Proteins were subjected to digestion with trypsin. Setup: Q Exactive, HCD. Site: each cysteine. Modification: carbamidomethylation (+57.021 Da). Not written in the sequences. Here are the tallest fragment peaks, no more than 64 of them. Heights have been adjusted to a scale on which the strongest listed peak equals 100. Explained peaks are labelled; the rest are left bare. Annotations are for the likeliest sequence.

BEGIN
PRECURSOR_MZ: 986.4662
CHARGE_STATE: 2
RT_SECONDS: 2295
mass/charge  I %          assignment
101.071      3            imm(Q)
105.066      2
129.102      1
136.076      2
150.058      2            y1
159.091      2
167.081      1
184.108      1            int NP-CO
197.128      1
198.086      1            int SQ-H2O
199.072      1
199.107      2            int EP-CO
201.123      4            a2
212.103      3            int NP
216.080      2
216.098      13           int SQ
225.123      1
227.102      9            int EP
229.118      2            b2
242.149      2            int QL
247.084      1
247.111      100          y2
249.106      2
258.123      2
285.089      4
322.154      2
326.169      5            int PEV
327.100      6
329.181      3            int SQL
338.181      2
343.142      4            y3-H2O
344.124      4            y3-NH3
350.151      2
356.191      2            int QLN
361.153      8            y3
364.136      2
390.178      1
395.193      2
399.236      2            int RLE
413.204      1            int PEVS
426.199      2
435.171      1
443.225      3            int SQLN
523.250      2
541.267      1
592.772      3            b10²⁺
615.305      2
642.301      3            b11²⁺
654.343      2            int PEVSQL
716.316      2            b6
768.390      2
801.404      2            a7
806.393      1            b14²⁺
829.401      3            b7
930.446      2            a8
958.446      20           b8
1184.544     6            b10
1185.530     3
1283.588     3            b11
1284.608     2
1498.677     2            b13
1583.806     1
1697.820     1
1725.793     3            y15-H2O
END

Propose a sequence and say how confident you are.
* VEDTDRLEPEVSQLNPM (confidence 99%)

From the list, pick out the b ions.
b2, b6, b7, b8, b10, b11, b13 and b14.

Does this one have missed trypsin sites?
missed=1; after R6.